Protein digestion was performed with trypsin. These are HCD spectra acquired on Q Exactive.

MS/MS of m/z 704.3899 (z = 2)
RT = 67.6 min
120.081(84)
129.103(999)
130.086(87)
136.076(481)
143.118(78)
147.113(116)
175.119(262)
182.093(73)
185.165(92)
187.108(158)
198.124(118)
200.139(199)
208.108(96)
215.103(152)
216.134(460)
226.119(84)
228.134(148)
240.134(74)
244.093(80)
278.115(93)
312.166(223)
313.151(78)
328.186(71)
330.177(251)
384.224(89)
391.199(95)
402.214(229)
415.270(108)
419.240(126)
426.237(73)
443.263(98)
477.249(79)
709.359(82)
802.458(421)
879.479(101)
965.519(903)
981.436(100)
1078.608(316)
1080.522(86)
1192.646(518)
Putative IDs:
1) SKNIYVGNLPFR [99%]
Modifications: none | Calculated monoisotopic mass: 1406.7670 Da | Mass error: -1.3 ppm | Bond coverage: 6 of 11 | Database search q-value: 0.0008
Fragment assignments: 120.081 [immonium F]; 136.076 [immonium Y]; 175.119 [y1+]; 198.124 [b2-H2O+]; 200.139 [NI-CO internal]; 216.134 [b2+]; 228.134 [NI internal]; 312.166 [b3-H2O+]; 313.151 [b3-NH3+]; 330.177 [b3+]; 384.224 [VGNL internal]; 391.199 [NIY internal]; 402.214 [y3-NH3+]; 419.240 [y3+]; 426.237 [b4-NH3+]; 443.263 [b4+]; 802.458 [y7+]; 965.519 [y8+]; 1078.608 [y9+]; 1192.646 [y10+]